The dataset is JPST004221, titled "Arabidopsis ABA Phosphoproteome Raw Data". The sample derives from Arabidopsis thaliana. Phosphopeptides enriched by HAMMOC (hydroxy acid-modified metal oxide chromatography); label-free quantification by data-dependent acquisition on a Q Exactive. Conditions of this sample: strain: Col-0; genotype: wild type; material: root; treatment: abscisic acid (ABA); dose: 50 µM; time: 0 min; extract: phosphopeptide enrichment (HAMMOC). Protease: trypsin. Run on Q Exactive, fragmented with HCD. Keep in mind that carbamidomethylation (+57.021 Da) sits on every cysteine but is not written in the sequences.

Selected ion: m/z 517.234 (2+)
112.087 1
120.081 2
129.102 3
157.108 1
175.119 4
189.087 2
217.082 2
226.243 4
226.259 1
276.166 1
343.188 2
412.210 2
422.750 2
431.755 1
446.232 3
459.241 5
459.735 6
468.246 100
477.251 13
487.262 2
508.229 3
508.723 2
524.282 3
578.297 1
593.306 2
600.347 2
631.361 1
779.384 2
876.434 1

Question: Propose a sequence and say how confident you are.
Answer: RWS[Phospho]FTTR, probability 98%

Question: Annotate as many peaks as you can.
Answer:
175.119 y1
276.166 y2
524.282 y4
343.188 b2
157.108 y1-H2O
593.306 y5-H3PO4
779.384 y6-H3PO4
412.210 b3-H3PO4
468.246 prec-H3PO4++
508.229 prec-H2O++
508.723 prec-NH3++
112.087 Imm-R-NH3
120.081 Imm-F

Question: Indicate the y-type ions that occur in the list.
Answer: y1, y2 and y4.

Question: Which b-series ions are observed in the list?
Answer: b2.

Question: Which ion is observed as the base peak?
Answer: The peak at m/z 468.246 is assigned to prec-H3PO4++, which represents the whole peptide after loss of phosphoric acid.